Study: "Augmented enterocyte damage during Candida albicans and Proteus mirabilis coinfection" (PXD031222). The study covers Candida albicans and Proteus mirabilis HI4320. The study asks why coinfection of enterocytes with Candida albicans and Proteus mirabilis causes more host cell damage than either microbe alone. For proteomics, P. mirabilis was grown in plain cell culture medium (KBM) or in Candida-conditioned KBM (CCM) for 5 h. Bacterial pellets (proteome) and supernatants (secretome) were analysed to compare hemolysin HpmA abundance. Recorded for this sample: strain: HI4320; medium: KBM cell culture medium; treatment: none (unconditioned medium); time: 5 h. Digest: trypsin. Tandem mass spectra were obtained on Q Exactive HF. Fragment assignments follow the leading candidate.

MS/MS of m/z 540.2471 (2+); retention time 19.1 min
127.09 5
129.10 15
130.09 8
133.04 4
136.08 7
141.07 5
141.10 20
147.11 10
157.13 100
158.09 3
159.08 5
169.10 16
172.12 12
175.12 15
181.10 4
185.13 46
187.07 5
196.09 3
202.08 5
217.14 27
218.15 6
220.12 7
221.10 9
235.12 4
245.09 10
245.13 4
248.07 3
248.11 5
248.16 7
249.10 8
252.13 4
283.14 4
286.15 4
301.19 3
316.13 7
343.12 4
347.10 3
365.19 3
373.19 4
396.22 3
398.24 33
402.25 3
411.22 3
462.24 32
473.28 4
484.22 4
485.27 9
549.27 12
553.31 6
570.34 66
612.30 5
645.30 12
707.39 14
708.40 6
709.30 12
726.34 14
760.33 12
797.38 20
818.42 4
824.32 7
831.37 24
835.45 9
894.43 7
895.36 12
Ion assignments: 147.11 (y1), 218.15 (y2), 365.19 (y3), 462.24 (y4), 549.27 (y5), 709.30 (y6), 824.32 (y7), 895.36 (y8), 185.13 (b2), 129.10 (y1-H2O), 130.09 (y1-NH3), 301.19 (y3-CH4SO), 398.24 (y4-CH4SO), 485.27 (y5-CH4SO), 645.30 (y6-CH4SO), 760.33 (y7-CH4SO), 831.37 (y8-CH4SO), 157.13 (a2), 316.13 (internal-PM(+15.99)A), 347.10 (internal-ADC(+57.02)), 133.04 (imm. C(cam))
Possible identities:
  ALADC(+57.02)SPM(+15.99)AK (confidence 0.99)
Modifications: carbamidomethylation on C5 and oxidation on M8; Molecular formula: C43H74N12O16S2; Monoisotopic mass: 1078.4787 Da; Mass error: +0.9 ppm; Share of listed intensity explained: 49%; Bonds covered: 8 of 9; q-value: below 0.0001; Organism: Proteus mirabilis; Observed mass: 1078.480 Da; Order taken from the database: A1-L2
Probably mixed in: MIQHPAVQR [z=2] - 175.12 (y1), 245.13 (b2), 373.19 (b3), 402.25 (y3), 473.28 (y4), 570.34 (y5), 707.39 (y6), 835.45 (y7)